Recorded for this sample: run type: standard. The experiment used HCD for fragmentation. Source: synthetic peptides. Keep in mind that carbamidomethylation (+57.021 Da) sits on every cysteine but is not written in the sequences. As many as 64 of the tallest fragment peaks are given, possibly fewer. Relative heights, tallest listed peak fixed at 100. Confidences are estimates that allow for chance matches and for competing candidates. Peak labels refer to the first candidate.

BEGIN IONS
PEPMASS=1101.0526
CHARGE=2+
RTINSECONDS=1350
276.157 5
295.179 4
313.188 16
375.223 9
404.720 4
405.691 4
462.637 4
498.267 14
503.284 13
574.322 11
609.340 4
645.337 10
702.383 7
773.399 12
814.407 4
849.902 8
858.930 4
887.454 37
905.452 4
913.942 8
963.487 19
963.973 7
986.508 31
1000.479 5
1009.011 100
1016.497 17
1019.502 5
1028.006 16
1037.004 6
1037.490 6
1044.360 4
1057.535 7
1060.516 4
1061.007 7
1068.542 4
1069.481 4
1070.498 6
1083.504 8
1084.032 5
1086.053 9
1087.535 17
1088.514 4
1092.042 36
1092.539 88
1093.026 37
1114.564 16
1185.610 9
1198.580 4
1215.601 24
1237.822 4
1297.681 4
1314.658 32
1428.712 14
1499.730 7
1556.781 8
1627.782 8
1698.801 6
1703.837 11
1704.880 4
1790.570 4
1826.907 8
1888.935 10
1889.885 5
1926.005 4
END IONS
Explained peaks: 276.157 [y2]; 375.223 [y3]; 503.284 [y4]; 574.322 [y5]; 702.383 [y6]; 1016.497 [y9]; 1087.535 [y10]; 1215.601 [y11]; 1428.712 [y13]; 1556.781 [y14]; 1703.837 [y15]; 1888.935 [y17]; 1009.011 [y18++]; 1057.535 [y19++]; 313.188 [b3]; 498.267 [b5]; 645.337 [b6]; 773.399 [b7]; 887.454 [b8]; 986.508 [b9]; 1114.564 [b10]; 1185.610 [b11]; 1314.658 [b12]; 1499.730 [b14]; 1627.782 [b15]; 814.407 [b15++]; 1698.801 [b16]; 849.902 [b16++]; 1826.907 [b17]; 913.942 [b17++]; 963.487 [b18++]; 1028.006 [b19++]; 1070.498 [y10-NH3]; 1198.580 [y11-NH3]; 1000.479 [y18-NH3++]; 295.179 [b3-H2O]; 1019.502 [b19-NH3++]; 1092.042 [p-H2O++]; 1092.539 [p-NH3++]
Best candidate: SPKGQFQNVQAEGQQAQVEK - 0.99
Mods: none | Precursor error: +1.5 ppm | Matched intensity: 81% | Backbone bonds with an ion: 17 of 19 | Neutral mass: 2200.091 Da | Residues the ladder does not order: G4-Q5, G13-Q14